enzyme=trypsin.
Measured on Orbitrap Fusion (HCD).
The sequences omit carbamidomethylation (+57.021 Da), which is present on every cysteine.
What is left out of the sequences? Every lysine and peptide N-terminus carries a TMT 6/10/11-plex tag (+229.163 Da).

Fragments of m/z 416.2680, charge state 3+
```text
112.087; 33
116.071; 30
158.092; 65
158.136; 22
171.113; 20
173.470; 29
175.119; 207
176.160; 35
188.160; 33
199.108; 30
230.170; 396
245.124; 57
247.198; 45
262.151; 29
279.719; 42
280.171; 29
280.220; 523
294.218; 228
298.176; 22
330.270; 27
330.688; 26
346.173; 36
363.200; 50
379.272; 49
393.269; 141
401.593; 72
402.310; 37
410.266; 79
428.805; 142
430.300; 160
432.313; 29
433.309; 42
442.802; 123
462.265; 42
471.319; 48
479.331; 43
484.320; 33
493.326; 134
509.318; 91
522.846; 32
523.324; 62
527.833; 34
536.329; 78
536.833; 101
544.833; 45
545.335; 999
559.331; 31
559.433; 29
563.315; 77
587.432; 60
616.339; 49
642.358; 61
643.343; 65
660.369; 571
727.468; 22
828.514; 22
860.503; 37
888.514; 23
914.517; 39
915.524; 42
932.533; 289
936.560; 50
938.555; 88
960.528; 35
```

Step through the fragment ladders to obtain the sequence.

The precursor has m/z 416.2680 and charge 3+, which gives a neutral mass of 1245.782 Da.

Reading the y ions from the C-terminus, with water plus a proton (19.018) as the start:
y1 175.119: +156.101 = R
y2 262.151: +87.032 = S
y3 363.200: +101.049 = T
y4 462.265: +99.065 = V
y5 563.315: +101.050 = T
y6 660.369: +97.054 = P
Beyond the last y ion, up to the whole peptide (MH+): 586.42 = K(+229.16) with the terminal +229.16

We match the spectrum to KPTVTSR, calculated mass 1245.781 Da.

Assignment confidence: secure, 99%
Peak assignments:
175.12  y(1) +R
262.15  y(2) +S
363.20  y(3) +T
462.27  y(4) +V
563.32  y(5) +T
660.37  y(6) +P
330.69  y(6)(2+)
587.43  b(1) +K
294.22  b(1)(2+)
393.27  b(3)(2+) +PT
442.80  b(4)(2+) +V
493.33  b(5)(2+) +T
158.09  y(1)-NH3
245.12  y(2)-NH3
346.17  y(3)-NH3
642.36  y(6)-H2O
643.34  y(6)-NH3
484.32  b(5)-H2O(2+)
527.83  b(6)-H2O(2+)
559.43  a(1)
410.27  p-H2O(3+)
298.18  int. PTV
112.09  immonium R-NH3
230.17  cleaved tag